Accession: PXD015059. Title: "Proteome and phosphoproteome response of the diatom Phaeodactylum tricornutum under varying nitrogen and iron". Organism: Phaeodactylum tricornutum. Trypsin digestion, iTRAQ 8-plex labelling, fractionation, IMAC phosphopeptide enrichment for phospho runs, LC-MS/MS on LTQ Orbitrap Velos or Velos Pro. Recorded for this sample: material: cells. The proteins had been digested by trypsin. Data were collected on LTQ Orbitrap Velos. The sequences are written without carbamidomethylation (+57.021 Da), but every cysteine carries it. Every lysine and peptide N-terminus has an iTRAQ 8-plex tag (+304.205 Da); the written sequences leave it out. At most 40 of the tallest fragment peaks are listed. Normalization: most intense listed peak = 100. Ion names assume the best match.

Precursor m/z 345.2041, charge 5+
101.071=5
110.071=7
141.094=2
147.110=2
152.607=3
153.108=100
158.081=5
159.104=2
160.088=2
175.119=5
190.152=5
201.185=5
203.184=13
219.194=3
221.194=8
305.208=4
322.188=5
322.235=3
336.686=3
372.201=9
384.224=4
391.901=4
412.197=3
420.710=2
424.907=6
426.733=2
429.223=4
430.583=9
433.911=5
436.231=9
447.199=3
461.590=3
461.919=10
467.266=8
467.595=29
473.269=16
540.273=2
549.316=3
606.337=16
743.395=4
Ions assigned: immonium Q = 101.071; immonium H = 110.071; y(1) = 175.119; y(2) = 322.188; y(6)²⁺ = 372.201; b(5)³⁺ = 391.901; y(7)-NH3²⁺ = 420.710; y(7)²⁺ = 429.223; y(8)³⁺ = 430.583; y(3) = 436.231; y(4) = 549.316; y(5) = 606.337; y(6) = 743.395
Proposed peptides:
- QKNHGINFR | 0.99
Modifications: only the fixed ones
Theoretical neutral mass: 1720.9946 Da
Precursor mass error: -6.1 ppm
Share of listed intensity explained: 24%
Bond coverage: 8 of 8
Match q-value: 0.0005
Taxon: Phaeodactylum tricornutum
Order not fixed by the main ion series: none